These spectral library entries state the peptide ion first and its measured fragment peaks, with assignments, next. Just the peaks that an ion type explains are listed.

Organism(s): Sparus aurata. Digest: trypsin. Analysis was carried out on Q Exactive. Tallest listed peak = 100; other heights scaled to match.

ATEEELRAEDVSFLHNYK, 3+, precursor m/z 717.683
155.08 66 b2-18
173.09 69 b2
284.12 55 b3-18
310.17 23 y2
407.19 14 y3-17
424.22 59 y3
454.73 21 y7^2+
472.21 13 internal RAED
544.25 13 y4-17
561.28 79 y4
674.36 50 y5
796.41 33 y13^2+
821.43 32 y6
829.40 16 b7
860.93 42 y14^2+
908.46 60 y7
916.45 17 y15-18^2+
916.94 30 y15-17^2+
925.45 90 y15^2+
980.97 27 y16-18^2+
981.47 44 y16-17^2+
989.97 100 y16^2+
1007.53 23 y8
1040.50 21 y17^2+
1105.53 17 y9-17
1144.51 72 b10
1305.60 13 y11-17
Posterior probability: 0.99